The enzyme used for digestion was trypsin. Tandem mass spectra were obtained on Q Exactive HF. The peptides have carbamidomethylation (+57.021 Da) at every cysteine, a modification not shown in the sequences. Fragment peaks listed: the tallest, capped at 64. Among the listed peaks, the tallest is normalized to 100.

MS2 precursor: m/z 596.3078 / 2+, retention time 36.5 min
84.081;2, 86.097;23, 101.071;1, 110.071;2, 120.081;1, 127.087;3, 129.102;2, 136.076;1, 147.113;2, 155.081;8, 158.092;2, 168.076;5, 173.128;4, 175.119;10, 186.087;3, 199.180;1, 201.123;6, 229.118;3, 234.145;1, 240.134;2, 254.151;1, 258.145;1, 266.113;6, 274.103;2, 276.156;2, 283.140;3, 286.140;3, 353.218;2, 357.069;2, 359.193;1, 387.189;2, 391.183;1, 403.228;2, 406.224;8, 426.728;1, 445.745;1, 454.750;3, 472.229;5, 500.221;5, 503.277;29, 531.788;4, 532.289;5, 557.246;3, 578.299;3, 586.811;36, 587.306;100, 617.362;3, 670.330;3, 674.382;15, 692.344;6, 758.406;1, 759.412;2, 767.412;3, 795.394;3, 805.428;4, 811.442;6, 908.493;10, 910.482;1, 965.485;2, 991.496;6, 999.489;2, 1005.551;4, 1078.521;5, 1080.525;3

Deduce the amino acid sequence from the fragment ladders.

The 2+ precursor at m/z 596.3078 corresponds to a neutral mass of 1190.601 Da.

y ions: C-terminus first, starting mass water plus a proton (19.018):
y1 147.113: +128.095 = K
y2 276.156: +129.043 = E
y3 391.183: +115.027 = D
y 692.344: +301.161 = a gap of unknown composition
y 805.428: +113.084 = L/I
y 991.496: +186.068 = a mass that would fit W, or A + D, or E + G
y 1078.521: +87.025 = S
Spacing between the final y ion and MH+: 113.09 = L/I

Reading the b ions from the N-terminus, with a proton (1.007) as the start:
b2 201.123: +200.116 = a mass that would fit L/I + S, or T + V
b3 258.145: +57.022 = G
b4 387.189: +129.044 = E
b6 587.306: +200.117 = a mass that would fit L/I + S, or T + V

b 587.306 plus y 692.344 differs from the neutral mass plus two protons by 87.03 = S
b 587.306 plus y 391.183 differs from the neutral mass plus two protons by 214.13 = a mass that would fit L/I + T

Partial sequence: LSGELS<214.13>DEK. Read L as L or I.

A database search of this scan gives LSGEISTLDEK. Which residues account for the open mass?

214.13 = TL (calculated 214.132)
The whole peptide comes to 1190.603 Da, against 1190.601 measured.

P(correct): 0.99
Ions assigned: imm(K-NH3) at 84.081 | imm(L/I) at 86.097 | y1-H2O at 129.102 | y1 at 147.113 | a2 at 173.128 | b2 at 201.123 | int LD at 229.118 | b3-H2O at 240.134 | b3 at 258.145 | int SGE at 274.103 | y2 at 276.156 | a4 at 359.193 | b4 at 387.189 | y3 at 391.183 | b6 at 587.306 | b7-H2O at 670.330 | y6 at 692.344 | y7 at 805.428 | y9 at 991.496 | y10 at 1078.521